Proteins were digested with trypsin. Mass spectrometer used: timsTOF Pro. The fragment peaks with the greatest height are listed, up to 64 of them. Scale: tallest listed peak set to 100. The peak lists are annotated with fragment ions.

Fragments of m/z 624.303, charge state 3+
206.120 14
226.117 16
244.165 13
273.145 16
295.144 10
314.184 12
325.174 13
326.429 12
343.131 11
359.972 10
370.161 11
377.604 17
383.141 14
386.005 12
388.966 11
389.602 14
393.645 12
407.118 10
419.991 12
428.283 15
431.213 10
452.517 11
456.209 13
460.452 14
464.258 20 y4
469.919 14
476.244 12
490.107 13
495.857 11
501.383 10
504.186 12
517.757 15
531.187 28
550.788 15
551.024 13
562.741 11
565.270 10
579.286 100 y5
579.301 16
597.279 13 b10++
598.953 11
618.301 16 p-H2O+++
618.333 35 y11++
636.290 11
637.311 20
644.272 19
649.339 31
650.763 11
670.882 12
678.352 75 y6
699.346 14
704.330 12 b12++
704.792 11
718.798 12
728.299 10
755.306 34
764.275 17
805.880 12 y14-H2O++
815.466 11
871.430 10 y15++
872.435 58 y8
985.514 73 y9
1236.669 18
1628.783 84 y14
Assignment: ELDDYHLLGHVDAAFR 0.99
Elemental formula: C84H123N23O26; Theoretical neutral mass: 1869.9010 Da; Intensity explained: 41%; Bond coverage: 8 of 15; Order not fixed by the main ion series: D3-Y5, H6-L7, G9-H10, A13-R16